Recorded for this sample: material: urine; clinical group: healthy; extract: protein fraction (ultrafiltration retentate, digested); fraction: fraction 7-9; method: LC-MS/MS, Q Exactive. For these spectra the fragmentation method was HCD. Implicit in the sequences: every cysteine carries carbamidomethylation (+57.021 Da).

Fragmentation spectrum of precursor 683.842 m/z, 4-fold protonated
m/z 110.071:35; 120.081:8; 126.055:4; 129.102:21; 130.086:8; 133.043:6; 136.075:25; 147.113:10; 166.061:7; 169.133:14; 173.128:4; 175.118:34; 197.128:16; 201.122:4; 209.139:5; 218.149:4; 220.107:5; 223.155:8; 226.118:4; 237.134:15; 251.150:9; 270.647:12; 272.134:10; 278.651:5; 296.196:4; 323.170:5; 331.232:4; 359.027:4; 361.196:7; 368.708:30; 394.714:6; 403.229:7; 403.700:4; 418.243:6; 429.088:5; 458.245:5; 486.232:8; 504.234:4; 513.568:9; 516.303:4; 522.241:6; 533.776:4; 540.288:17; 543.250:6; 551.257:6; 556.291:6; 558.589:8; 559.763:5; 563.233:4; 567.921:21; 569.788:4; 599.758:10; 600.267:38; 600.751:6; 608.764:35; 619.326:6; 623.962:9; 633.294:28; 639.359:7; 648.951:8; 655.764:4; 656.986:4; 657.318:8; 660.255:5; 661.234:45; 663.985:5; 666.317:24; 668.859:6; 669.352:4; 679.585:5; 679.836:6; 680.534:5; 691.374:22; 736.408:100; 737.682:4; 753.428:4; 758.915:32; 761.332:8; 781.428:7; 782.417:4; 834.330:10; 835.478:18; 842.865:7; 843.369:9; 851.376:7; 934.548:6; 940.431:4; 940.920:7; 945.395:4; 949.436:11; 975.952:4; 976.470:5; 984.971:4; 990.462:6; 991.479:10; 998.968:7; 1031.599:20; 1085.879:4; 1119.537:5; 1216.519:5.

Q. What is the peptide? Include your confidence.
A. {"CDNRDQRRDPPQYPVVPVHLDR": "99%"}

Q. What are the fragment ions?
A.
- y6, 736.408
- b5, 661.234
- b14^3, 600.267
- H immonium, 110.071
- b9^2, 608.764
- y1, 175.118
- y13^2, 758.915
- y6^2, 368.708
- b15^3, 633.294
- Y immonium, 136.075
- b16^3, 666.317
- y17^3, 691.374
- b13^3, 567.921
- y9, 1031.599
- y7, 835.478
- y4, 540.288
- PV internal, 197.128
- VH internal, 237.134
- PV-CO internal, 169.133
- y4^2, 270.647
- b15^2, 949.436
- b9-H2O^2, 599.758
- y2-H2O, 272.134
- b12^3, 513.568
- b13-NH3^2 M+1, 843.369
- HL internal, 251.150
- HL-CO internal, 223.155
- PPQY internal, 486.232
- b12-NH3^2, 761.332
- b13^2, 851.376
- b15-NH3^2, 940.920
- b16^2, 998.968
- b13-NH3^2, 842.865
- y5, 639.359
- y3, 403.229
- y8, 934.548
- b16-NH3^2, 990.462
- a1, 133.043
- RDQR internal, 556.291
- precursor-NH3^4 M+1, 679.836
- y7^2, 418.243
- precursor-NH3^4, 679.585
- VH-CO internal, 209.139
- b9, 1216.519
- PPQ internal, 323.170
- b15-H2O^2, 940.431
- PVV internal, 296.196
- PQ internal, 226.118
- b7, 945.395
- y9^2, 516.303

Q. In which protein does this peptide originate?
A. Non-secretory ribonuclease (RNASE2, P10153), residues 138 to 159.

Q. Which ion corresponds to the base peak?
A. Assignment for m/z 736.408: y6, i.e. the last 6 residues (PVHLDR), charge 1+.

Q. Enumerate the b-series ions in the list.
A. b5, b7, b9, b12, b13, b14, b15 and b16.

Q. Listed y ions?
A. y1, y3, y4, y5, y6, y7, y8, y9, y13 and y17.